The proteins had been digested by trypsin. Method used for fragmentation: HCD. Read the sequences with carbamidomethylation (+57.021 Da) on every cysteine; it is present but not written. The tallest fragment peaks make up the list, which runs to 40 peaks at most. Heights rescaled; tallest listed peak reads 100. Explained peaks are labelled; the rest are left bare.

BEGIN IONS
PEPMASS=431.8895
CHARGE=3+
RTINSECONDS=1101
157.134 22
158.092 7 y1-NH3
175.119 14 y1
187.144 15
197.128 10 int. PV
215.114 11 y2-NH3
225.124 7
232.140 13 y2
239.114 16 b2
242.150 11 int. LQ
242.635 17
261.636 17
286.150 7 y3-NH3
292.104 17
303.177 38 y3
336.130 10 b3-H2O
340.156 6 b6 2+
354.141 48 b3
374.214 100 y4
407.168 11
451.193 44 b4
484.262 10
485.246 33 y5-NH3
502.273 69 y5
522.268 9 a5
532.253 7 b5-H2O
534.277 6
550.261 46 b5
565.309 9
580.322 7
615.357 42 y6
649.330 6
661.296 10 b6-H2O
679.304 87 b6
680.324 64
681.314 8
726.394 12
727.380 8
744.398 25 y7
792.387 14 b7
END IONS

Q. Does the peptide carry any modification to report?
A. Yes. Mods: deamidation on Q6.

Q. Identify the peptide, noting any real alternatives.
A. HTDPVQ(+0.98)LQAAGR (prob. 0.99)

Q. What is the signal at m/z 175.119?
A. m/z: 175.119 | Ion: y1 | Description: the last residue (R), charge 1+

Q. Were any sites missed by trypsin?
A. No, none.

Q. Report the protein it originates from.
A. GRB2-related adapter protein 2 (GRAP2, O75791), residues 261 to 272.